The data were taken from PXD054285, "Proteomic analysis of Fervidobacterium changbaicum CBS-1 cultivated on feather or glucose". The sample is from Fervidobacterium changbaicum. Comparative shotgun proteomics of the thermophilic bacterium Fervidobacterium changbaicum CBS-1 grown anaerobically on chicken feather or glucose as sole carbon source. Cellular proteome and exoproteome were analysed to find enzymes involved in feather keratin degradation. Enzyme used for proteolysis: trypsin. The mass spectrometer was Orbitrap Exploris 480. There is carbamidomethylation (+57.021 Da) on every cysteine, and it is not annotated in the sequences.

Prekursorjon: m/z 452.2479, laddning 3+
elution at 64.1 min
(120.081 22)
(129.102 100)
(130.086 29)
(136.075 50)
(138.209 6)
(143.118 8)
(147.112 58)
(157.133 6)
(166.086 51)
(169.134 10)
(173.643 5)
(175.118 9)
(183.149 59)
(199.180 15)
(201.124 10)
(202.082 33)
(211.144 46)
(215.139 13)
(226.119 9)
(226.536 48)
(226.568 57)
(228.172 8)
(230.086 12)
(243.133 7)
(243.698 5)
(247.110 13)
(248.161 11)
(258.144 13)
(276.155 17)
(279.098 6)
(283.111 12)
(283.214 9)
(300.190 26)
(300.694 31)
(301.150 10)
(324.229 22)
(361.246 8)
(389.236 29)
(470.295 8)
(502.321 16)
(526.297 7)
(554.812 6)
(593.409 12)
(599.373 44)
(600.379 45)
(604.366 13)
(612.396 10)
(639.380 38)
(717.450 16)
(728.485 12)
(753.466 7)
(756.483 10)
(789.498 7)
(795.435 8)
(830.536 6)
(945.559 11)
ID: VM(+15.99)YDILDKITK, tentative; VM(+15.99)YDLLDKITK, tentative
The I/L forms fit the peaks equally well.
Peak identities under the best match: 129.10 is y1-H2O, 130.09 is y1-NH3, 136.08 is imm. Y, 147.11 is y1, 247.11 is b2, 248.16 is y2, 361.25 is y3, 554.81 is y9^2+, 604.37 is y5, 717.45 is y6, 830.54 is y7, 945.56 is y8